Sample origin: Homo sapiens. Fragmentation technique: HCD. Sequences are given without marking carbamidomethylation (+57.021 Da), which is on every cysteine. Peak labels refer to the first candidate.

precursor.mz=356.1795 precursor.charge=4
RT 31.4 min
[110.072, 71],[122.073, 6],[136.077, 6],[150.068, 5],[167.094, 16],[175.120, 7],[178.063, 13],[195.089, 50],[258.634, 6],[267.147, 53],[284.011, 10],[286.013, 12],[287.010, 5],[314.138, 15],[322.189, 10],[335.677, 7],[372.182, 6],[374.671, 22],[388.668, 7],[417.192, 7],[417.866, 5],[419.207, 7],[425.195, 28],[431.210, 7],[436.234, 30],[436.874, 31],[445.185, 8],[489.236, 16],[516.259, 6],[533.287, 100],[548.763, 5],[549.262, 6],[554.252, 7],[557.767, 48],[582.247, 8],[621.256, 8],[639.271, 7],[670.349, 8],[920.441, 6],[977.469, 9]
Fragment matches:
y1 175.12
y2 322.19
y3 436.23
y4 533.29
y4++ 267.15
y5 670.35
y5++ 335.68
y7 920.44
y8 977.47
y8++ 489.24
y9++ 557.77
y9+++ 372.18
y10+++ 417.87
y11+++ 436.87
y3-NH3 419.21
y4-NH3 516.26
y4-NH3++ 258.63
y9-H2O++ 548.76
internal-GH-CO 167.09
internal-GH 195.09
internal-HGSY 445.19
imm(H) 110.07
imm(Y) 136.08
y9-H2O++ isotope 549.26
Peptide: LGHHGSYHPNFR (99%)
Molecular formula: C64H88N22O16 | Calculated mass: 1420.6749 Da | Matched intensity: 76% | From protein: Arylsulfatase G (ARSG, Q96EG1) | Order not fixed by the main ion series: S6-Y7